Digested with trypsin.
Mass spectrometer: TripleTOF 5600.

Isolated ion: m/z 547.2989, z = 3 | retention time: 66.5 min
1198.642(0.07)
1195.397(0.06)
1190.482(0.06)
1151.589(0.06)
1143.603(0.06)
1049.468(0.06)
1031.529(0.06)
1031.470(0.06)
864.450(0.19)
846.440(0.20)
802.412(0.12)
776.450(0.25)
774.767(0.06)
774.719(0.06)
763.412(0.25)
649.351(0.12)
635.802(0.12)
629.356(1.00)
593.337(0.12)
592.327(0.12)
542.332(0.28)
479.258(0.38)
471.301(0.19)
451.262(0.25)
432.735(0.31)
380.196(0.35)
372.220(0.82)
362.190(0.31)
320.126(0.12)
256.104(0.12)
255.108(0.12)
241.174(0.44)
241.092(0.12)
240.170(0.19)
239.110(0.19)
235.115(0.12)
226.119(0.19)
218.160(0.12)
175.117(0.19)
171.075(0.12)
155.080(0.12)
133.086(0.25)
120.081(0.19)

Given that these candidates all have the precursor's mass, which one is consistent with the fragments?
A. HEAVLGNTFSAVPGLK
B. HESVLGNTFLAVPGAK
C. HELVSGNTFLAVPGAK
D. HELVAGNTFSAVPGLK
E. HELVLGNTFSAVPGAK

Candidate E.

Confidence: 99%
What each peak is:
372.220 → y4
471.301 → y5
542.332 → y6
629.356 → y7
776.450 → y8
380.196 → b3
479.258 → b4
592.327 → b5
649.351 → b6
763.412 → b7
864.450 → b8
432.735 → b8 2+
1031.529 → y11-NH3
1143.603 → y12-H2O
362.190 → b3-H2O
846.440 → b8-H2O
1151.589 → b11-H2O
239.110 → a2
451.262 → a4
155.080 → int. PG
226.119 → int. PGA
120.081 → Imm-F